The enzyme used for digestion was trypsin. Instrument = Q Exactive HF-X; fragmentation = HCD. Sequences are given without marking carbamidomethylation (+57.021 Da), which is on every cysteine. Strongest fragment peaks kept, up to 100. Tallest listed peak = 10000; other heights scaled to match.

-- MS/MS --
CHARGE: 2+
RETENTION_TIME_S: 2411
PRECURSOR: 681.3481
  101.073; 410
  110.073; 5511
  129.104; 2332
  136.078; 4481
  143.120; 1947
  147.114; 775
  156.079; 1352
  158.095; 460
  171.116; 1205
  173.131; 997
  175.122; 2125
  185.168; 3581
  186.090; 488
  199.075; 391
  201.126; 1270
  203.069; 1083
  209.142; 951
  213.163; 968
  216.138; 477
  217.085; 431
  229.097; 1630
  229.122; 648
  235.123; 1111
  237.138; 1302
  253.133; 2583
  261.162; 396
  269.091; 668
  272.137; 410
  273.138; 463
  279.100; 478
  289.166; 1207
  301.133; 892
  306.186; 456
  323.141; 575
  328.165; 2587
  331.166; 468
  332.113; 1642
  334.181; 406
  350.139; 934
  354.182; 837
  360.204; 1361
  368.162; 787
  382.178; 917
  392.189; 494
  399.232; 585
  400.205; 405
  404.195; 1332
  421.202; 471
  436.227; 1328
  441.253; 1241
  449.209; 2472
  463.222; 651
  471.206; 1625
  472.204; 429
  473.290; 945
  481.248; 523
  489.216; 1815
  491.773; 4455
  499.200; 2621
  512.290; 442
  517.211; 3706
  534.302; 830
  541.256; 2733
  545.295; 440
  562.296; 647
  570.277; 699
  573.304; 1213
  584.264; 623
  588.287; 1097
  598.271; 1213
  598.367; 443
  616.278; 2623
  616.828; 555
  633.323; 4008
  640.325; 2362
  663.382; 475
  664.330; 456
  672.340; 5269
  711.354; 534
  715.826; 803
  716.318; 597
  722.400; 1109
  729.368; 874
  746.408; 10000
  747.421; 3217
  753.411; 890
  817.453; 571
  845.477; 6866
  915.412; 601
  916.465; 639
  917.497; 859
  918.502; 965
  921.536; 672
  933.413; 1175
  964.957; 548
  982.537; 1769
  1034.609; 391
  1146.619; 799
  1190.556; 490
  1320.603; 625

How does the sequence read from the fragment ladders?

Neutral mass 1360.682 Da (precursor m/z 681.3481, 2+).

Reading the y ions from the C-terminus, with water plus a proton (19.018) as the start:
y1 175.122: +156.104 = R
y(n) 289.166: +114.044 = a mass that would fit N, or G + G
y(n) 360.204: +71.038 = A
y(n) 473.290: +113.086 = L/I
y(n) 633.323: +160.033 = C(+57.02)
y(n) 746.408: +113.085 = L/I
y(n) 845.477: +99.069 = V
y(n) 982.537: +137.060 = H
MH+ - last y ion: 379.15 = a gap of unknown composition

b series, N-terminal residue first, counted from a proton (1.007):
b2 217.085: +216.078 = a gap, perhaps D + T, or E + S
b4 517.211: +300.126 = a gap, perhaps H + Y, or N + W
b5 616.278: +99.067 = V
b6 729.368: +113.090 = L/I

Joining the ladders at b 217.085 and y 982.537: 163.07 = Y

Together the steps give (216.078 Da)YHVLCLA(114.044 Da)R, with each open stretch written as its mass. I and L are not distinguished.

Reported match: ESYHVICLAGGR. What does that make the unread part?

Gap 216.078 -> ES (216.075)
Gap 114.044 -> GG (114.043)
Its calculated mass is 1360.656 Da, and the precursor gives 1360.682.

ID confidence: 0.99
Marked peaks:
  110.073 Imm-H
  136.078 Imm-Y
  158.095 y_1-NH3
  175.122 y_1
  185.168 int(VI-CO)
  186.090 int(AGG)
  199.075 b_2-H2O
  209.142 int(HV-CO)
  213.163 int(VI)
  217.085 b_2
  237.138 int(HV)
  272.137 y_3-NH3
  273.138 int(YH-CO)
  289.166 y_3
  301.133 int(YH)
  360.204 y_4
  400.205 int(YHV)
  473.290 y_5
  489.216 a_4
  491.773 y_9 2+
  499.200 b_4-H2O
  517.211 b_4
  573.304 y_10 2+
  588.287 a_5
  598.271 b_5-H2O
  616.278 b_5
  616.828 y_11 2+
  633.323 y_6
  672.340 parent-H2O 2+
  711.354 b_6-H2O
  729.368 b_6
  746.408 y_7
  845.477 y_8
  982.537 y_9